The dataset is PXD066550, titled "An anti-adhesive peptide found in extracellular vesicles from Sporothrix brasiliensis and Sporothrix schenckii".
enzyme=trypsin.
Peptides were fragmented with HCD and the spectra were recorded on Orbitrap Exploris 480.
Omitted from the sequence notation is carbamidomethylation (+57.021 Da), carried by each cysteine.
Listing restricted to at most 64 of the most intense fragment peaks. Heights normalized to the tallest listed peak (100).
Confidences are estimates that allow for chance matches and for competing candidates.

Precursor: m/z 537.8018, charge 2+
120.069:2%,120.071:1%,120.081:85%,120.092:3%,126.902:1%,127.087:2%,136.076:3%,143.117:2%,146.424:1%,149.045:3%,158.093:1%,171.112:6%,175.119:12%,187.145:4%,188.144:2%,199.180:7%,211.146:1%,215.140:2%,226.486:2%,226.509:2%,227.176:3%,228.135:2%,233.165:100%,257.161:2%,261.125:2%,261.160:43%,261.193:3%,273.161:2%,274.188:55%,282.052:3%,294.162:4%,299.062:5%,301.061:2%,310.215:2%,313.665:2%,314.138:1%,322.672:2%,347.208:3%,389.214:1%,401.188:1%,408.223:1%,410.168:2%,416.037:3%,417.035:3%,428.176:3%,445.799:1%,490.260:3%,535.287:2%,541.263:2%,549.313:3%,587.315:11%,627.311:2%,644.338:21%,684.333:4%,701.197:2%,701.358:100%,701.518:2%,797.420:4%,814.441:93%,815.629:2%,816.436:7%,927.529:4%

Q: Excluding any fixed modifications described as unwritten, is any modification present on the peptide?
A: None to report.

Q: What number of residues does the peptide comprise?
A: Number of residues: 10.

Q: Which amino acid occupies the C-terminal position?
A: Arginine, written R.

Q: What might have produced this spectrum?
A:
1) FLLGGPTDVR (prob. 99%)

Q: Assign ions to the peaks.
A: {"y1": 175.119, "y2": 274.188, "y3": 389.214, "y4": 490.260, "y5": 587.315, "y5(2+)": 294.162, "y6": 644.338, "y6(2+)": 322.672, "y7": 701.358, "y8": 814.441, "y9": 927.529, "b2": 261.160, "y1-NH3": 158.093, "y2-NH3": 257.161, "y6-NH3": 627.311, "y6-H2O(2+)": 313.665, "y7-NH3": 684.333, "y8-NH3": 797.420, "a2": 233.165, "int. LG-CO": 143.117, "int. LG": 171.112, "int. LL-CO": 199.180, "int. LL": 227.176, "int. LGG": 228.135, "imm F": 120.081}

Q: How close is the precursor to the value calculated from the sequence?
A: The calculated m/z equals 537.8007; accordingly, the error equals +2.0 ppm.

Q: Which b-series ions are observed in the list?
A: b2.